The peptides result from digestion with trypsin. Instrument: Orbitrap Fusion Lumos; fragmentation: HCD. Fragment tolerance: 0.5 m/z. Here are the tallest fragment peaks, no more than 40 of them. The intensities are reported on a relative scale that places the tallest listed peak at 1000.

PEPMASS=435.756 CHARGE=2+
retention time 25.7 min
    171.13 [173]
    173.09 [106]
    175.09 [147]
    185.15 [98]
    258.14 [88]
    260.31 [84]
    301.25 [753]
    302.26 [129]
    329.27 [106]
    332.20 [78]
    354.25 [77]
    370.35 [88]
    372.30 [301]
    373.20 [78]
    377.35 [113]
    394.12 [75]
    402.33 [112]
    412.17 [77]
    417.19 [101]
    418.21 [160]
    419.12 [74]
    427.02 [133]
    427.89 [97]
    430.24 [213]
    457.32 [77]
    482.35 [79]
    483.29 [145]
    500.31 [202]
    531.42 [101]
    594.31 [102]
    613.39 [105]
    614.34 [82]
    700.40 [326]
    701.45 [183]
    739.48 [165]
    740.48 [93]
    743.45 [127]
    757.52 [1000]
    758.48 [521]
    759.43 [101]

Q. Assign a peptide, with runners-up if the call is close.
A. IGSIQAPGK (99%)

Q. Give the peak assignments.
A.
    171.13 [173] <b2>
    173.09 [106] <?>
    175.09 [147] <?>
    185.15 [98] <?>
    258.14 [88] <b3>
    260.31 [84] <?>
    301.25 [753] <y3>
    302.26 [129] <?>
    329.27 [106] <?>
    332.20 [78] <?>
    354.25 [77] <?>
    370.35 [88] <?>
    372.30 [301] <y4>
    373.20 [78] <y4 iso1>
    377.35 [113] <?>
    394.12 [75] <?>
    402.33 [112] <?>
    412.17 [77] <?>
    417.19 [101] <?>
    418.21 [160] <?>
    419.12 [74] <?>
    427.02 [133] <p-H2O++>
    427.89 [97] <?>
    430.24 [213] <?>
    457.32 [77] <?>
    482.35 [79] <?>
    483.29 [145] <y5-NH3>
    500.31 [202] <y5>
    531.42 [101] <?>
    594.31 [102] <?>
    613.39 [105] <y6>
    614.34 [82] <?>
    700.40 [326] <y7>
    701.45 [183] <y7 iso1>
    739.48 [165] <?>
    740.48 [93] <?>
    743.45 [127] <?>
    757.52 [1000] <y8>
    758.48 [521] <y8 iso1>
    759.43 [101] <?>

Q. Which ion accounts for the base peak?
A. Peak at m/z 757.52, assigned y8: the last 8 residues (GSIQAPGK), charge 1+.

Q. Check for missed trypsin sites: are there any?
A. None.